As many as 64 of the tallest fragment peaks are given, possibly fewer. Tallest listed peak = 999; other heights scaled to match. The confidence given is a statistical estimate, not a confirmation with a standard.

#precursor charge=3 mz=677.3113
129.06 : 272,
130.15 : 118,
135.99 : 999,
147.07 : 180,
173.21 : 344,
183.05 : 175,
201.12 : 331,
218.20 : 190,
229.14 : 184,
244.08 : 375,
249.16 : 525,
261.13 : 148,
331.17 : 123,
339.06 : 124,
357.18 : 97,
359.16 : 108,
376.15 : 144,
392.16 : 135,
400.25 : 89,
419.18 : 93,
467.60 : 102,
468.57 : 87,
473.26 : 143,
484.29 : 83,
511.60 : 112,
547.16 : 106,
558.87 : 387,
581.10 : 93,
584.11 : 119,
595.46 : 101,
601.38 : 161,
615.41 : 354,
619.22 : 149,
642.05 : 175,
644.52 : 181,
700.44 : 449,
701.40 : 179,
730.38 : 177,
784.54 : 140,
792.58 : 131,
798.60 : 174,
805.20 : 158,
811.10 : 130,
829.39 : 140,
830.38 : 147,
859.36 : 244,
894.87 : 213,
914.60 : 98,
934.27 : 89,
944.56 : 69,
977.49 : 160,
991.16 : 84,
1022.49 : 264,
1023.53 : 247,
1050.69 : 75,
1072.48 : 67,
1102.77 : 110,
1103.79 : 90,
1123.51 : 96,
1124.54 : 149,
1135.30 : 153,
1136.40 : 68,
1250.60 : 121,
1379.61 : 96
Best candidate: YLDQMEDLYEDFHIAK, secure
Modified residues: none
Elemental formula: C92H132N20O30S
Monoisotopic mass: 2028.9139 Da
Mass error: -0.9 ppm
Bond coverage: 11 of 15
Interpreted peaks: 129.06: y1-H2O+, 135.99: immonium Y, 147.07: y1+, 201.12: y2-NH3+, 218.20: y2+, 249.16: a2+, 331.17: y3+, 392.16: b3+, 511.60: y8++, 547.16: y13+++, 615.41: y5+, 642.05: b10-H2O++, 730.38: y6+, 859.36: y7+, 934.27: y15++, 1022.49: y8+, 1250.60: y10+, 1379.61: y11+

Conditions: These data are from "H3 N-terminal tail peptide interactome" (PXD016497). Origin (species): Xenopus laevis. Sample conditions: material: egg extract; extract: biotinylated H3.3 N-terminal tail peptide pull-down, streptavidin beads. The protein sample was treated with trypsin for digestion. Acquired on Orbitrap Fusion with HCD. Fragment masses are of low resolution, good to about 0.5 m/z.